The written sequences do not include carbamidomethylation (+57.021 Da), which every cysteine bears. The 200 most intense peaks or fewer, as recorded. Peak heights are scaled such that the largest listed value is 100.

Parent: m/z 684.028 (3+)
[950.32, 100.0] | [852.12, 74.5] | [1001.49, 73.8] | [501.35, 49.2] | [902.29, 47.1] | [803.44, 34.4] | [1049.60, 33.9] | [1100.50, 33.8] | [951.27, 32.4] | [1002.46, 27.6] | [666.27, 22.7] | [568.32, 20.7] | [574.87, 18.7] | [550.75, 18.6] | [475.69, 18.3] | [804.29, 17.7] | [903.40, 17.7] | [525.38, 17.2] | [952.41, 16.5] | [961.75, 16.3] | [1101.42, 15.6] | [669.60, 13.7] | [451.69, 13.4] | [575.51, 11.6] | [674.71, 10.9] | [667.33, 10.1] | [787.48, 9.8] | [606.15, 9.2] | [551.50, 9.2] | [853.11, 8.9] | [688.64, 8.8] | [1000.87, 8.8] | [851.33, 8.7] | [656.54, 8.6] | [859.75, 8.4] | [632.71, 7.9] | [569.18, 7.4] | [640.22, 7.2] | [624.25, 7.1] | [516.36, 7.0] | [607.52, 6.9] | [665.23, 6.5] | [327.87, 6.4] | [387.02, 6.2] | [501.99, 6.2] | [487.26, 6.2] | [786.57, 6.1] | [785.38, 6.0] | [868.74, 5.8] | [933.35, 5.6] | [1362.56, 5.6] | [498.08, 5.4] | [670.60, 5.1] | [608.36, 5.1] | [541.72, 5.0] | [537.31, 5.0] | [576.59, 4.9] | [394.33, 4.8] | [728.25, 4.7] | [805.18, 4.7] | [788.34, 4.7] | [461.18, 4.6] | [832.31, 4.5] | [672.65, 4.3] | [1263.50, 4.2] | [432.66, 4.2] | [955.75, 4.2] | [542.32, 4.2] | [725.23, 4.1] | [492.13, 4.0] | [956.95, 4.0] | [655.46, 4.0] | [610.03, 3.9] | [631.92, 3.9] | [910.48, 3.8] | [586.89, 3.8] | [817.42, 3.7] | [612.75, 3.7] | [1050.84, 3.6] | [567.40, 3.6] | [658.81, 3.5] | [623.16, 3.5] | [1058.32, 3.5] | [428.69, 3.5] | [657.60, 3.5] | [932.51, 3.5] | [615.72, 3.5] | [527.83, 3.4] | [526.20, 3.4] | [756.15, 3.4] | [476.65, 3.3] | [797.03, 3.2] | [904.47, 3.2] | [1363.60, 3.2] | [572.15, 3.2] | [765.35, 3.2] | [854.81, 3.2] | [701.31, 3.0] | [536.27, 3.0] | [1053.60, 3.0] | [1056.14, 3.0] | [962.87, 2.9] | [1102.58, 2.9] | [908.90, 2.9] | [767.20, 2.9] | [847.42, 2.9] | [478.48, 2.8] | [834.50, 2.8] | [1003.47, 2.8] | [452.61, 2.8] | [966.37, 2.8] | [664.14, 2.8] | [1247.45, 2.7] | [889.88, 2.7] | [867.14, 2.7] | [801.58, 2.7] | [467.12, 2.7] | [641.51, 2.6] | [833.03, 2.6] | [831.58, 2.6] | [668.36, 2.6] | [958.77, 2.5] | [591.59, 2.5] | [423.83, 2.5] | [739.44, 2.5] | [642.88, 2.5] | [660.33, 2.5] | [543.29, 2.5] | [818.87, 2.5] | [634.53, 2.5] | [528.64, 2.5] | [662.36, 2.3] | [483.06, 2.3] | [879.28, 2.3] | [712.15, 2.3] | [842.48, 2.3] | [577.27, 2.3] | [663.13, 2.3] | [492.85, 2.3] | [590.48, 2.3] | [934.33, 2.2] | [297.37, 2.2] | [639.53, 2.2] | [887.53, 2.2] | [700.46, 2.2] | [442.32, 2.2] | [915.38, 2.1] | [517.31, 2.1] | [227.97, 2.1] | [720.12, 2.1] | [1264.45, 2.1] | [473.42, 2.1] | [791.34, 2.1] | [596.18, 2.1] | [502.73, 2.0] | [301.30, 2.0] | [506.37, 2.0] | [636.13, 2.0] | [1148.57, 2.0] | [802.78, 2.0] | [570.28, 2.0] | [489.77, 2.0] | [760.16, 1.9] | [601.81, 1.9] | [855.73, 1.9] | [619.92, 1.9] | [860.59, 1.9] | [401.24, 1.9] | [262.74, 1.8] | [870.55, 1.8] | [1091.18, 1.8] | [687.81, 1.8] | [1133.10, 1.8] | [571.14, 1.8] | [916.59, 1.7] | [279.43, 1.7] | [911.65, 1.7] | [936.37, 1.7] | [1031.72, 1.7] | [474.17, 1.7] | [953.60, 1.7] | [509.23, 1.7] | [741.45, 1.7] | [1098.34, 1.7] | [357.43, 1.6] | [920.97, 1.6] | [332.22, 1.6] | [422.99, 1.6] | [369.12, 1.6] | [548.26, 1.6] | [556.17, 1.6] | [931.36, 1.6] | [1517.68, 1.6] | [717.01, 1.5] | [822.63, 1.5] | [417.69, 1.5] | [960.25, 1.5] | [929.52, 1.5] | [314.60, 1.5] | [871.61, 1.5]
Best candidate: TERPGFVDVVFDINEGKK (prob. 99%)
PTMs: none
Calculated monoisotopic mass: 2049.0531 Da
Explained intensity: 45%
Cleavages seen: 7 of 17
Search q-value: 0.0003
Protein match: Outer membrane protein assembly factor BamA (Amuc_1053, B2UQZ4)
Stretches of unproven order: T1-V7, D12-N14, G16-K18
Annotated peaks: 451.69 b8²⁺ | 461.18 y4 | 475.69 y8²⁺ | 501.35 b9²⁺ | 525.38 y9²⁺ | 550.75 b10²⁺ | 574.87 y10²⁺ | 787.48 b7 | 788.34 b7 iso1 | 803.44 y7 | 804.29 y7 iso1 | 851.33 b15-NH3²⁺ or b15-H2O²⁺ | 859.75 b15²⁺ | 902.29 b8 | 903.40 b8 iso1 | 950.32 y8 | 951.27 y8 iso1 | 1001.49 b9 | 1002.46 b9 iso1 | 1049.60 y9 | 1100.50 b10 | 1101.42 b10 iso1

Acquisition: The biological source of the sample is Akkermansia muciniphila ATCC BAA-835. Cell pellets lysed in SDS/DTT buffer by sonication; 40 µg protein run on a Bis-Tris gel, each lane cut into 3 slices, in-gel trypsin digestion; nLC-MS/MS on LTQ-Orbitrap XL, MaxQuant label-free quantification. Recorded for this sample: strain: Muc T (ATCC BAA-835); material: cells; genotype: wild type; medium: basal medium with 0.5% purified mucin; time: 15 h. The proteins were cleaved with trypsin. Spectra were acquired by CID fragmentation. Low-resolution MS/MS; allow 0.5 m/z on fragment masses.